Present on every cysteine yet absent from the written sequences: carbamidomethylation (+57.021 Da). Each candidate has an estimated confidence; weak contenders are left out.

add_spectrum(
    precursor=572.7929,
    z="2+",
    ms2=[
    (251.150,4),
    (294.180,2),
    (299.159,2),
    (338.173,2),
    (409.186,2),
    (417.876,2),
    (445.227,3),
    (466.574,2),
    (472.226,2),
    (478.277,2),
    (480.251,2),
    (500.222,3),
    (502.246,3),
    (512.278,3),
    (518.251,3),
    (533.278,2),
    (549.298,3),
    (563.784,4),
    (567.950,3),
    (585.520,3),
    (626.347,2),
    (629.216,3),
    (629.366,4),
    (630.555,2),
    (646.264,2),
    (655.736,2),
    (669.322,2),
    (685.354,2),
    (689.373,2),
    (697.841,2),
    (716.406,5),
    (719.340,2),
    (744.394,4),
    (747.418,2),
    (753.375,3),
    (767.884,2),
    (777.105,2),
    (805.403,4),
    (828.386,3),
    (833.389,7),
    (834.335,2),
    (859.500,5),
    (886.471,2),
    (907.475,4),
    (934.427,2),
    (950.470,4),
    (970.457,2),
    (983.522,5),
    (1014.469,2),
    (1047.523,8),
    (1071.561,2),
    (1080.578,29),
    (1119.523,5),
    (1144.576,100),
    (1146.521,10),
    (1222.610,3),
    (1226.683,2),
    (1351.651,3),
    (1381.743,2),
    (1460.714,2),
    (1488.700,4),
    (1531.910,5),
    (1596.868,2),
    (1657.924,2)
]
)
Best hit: PPSM(+15.99)SAAGLAAR (confidence 75%); anything else (confidence 25%)
Neutral mass: 1143.571 Da
What each peak is:
mz,ion
1144.58,p
1047.52,y11
983.52,y11-CH4SO
716.41,y8
563.78,p-H2O^2+
950.47,y10
629.37,y7
828.39,b9
886.47,y10-CH4SO
970.46,b11

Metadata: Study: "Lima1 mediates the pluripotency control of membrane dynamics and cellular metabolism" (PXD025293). The biological source of the sample is Mus musculus. Proximity-biotinylated lysates (1 mg) digested with LysC/trypsin; biotinylated peptides enriched with anti-biotin antibody beads; C18 Stage tips; nanoElute C18 90 min gradient; timsTOF Pro positive mode PASEF. The sample: treatment: proximity-dependent biotinylation of Lima1 interactors; extract: anti-biotin antibody enrichment of biotinylated peptides. Enzyme: trypsin. Spectra were acquired on timsTOF Pro. The peak lists were processed by MaxQuant, which moves fragments of known charge to their 1+ m/z.